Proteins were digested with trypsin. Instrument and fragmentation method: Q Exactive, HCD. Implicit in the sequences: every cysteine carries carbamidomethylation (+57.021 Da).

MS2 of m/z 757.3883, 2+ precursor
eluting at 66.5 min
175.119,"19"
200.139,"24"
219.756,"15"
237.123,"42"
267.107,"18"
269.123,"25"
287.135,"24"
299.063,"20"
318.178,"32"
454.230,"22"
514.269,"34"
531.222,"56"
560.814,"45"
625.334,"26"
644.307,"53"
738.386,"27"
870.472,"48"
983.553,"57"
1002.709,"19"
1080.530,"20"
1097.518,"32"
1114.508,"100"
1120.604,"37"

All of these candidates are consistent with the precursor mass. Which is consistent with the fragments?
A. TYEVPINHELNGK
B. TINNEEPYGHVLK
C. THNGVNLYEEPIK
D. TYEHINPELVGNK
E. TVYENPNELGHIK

Option D, TYEHINPELVGNK. b and y ions matched to peaks: 4 for A, 0 for B, 0 for C, 9 for D and 0 for E.

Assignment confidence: 99%
Identified fragments: a2 (237.123); y3 (318.178); int INPE (454.230); b4 (531.222); y10++ (560.814); y11++ (625.334); b5 (644.307); y8 (870.472); y9 (983.553); b9 (1097.518); y10 (1120.604)